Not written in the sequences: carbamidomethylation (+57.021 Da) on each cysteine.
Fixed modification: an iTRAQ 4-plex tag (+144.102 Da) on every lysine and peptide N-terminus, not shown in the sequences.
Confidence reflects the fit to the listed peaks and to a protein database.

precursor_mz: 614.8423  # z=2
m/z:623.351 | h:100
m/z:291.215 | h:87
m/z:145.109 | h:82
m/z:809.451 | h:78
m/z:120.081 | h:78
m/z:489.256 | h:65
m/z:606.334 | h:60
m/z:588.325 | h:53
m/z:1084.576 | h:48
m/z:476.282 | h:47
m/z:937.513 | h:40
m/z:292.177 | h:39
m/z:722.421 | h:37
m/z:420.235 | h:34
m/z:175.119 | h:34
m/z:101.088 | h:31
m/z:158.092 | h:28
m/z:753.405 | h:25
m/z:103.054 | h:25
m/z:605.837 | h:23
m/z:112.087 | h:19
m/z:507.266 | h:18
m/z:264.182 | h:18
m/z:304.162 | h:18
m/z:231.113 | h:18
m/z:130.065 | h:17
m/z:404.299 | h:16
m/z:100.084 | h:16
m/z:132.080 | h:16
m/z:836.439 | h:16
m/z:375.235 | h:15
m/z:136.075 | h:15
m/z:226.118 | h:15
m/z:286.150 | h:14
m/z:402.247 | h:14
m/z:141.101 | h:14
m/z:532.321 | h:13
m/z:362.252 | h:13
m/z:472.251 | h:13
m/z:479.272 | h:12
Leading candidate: FQSVFTVTR, 99%
Mods: only the fixed ones; Calculated mass: 1227.6734 Da; Precursor mass error: -2.7 ppm; Cleavages seen: 7 of 8; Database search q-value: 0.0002; Observed mass: 1227.670 Da; Order not fixed by the main ion series: V7-T8
Fragment annotation: 175.119 [y1]; 375.235 [y3]; 476.282 [y4]; 623.351 [y5]; 722.421 [y6]; 809.451 [y7]; 937.513 [y8]; 292.177 [b1]; 420.235 [b2]; 507.266 [b3]; 606.334 [b4]; 753.405 [b5]; 158.092 [y1-NH3]; 489.256 [b3-H2O]; 588.325 [b4-H2O]; 836.439 [b6-H2O]; 264.182 [a1]; 479.272 [a3]; 605.837 [prec-H2O(2+)]; 112.087 [immonium R-NH3]; 120.081 [immonium F]; 145.109 [intact tag]

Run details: The sample was obtained from Homo sapiens. Experimental condition: material: brain vessel tissue; groups in itraq mix: control and three intracranial aneurysm subgroups (pooled). The digestion used trypsin. Fragmentation was carried out by HCD, with LTQ Orbitrap as the instrument.